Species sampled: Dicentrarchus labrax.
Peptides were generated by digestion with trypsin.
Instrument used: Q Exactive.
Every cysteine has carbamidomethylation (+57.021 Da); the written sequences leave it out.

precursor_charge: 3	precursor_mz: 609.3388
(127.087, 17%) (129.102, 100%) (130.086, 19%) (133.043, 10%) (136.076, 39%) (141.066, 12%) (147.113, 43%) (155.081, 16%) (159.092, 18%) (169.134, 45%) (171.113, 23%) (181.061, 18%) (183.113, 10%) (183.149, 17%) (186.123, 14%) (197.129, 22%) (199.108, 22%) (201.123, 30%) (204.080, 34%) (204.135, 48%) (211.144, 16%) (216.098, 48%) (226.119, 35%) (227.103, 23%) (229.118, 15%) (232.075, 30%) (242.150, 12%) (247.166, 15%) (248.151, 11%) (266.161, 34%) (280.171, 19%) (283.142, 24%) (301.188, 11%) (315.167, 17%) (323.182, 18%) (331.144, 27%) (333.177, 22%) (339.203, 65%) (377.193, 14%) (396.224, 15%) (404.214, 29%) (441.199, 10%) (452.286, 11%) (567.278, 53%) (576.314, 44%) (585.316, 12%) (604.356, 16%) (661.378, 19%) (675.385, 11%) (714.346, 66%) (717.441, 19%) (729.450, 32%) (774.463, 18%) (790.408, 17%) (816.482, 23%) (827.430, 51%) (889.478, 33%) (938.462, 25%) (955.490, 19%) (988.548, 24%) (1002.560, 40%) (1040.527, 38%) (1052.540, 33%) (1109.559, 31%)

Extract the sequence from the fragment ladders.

The 3+ precursor at m/z 609.3388 corresponds to a neutral mass of 1824.995 Da.

y ions read from the C-terminal end; the starting point is water plus a proton (19.018):
y1 147.113: +128.095 = K
y2 204.135: +57.022 = G
y3 333.177: +129.042 = E
y4 404.214: +71.037 = A
y5 567.278: +163.064 = Y
y6 714.346: +147.068 = F
y7 827.430: +113.084 = L/I
y8 955.490: +128.060 = Q
y9 1052.540: +97.050 = P
y10 1109.559: +57.019 = G
The last y ion falls 716.44 short of MH+, which corresponds to a gap, not read here

b ladder (N-terminus first), start = proton (1.007):
b2 266.161: +265.154 = possibly H + K (order not shown)
b(n) 604.356: +338.195 = a gap, not read here
b(n) 717.441: +113.085 = L/I
b(n) 774.463: +57.022 = G

Sequence with mass gaps: [265.154][338.195]LGPQLFYAEGK. L is written for L/I.

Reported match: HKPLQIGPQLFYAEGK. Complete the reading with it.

Gap 265.154 -> HK (265.154)
Gap 338.195 -> PLQ (338.195)
Its calculated mass is 1824.989 Da, and the precursor gives 1824.995.

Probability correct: 99%
Interpreted peaks: y1-18 = 129.102; y1-17 = 130.086; imm Y = 136.076; y1 = 147.113; y2-18 = 186.123; y2 = 204.135; b2-18 = 248.151; b2 = 266.161; int GPQ = 283.142; y3-18 = 315.167; y3 = 333.177; int PLQ = 339.203; int QIGP = 396.224; y4 = 404.214; int PLQI = 452.286; y5 = 567.278; b5 = 604.356; y6 = 714.346; b6 = 717.441; b7 = 774.463; y7 = 827.430; y8-17 = 938.462; y8 = 955.490; y9 = 1052.540; y10 = 1109.559
Probable co-eluting peptide: CAVVDVPFGGAK (2+), giving b2 = 232.075; b3 = 331.144; y6 = 576.314; y7 = 675.385; y8 = 790.408; y9 = 889.478; y10 = 988.548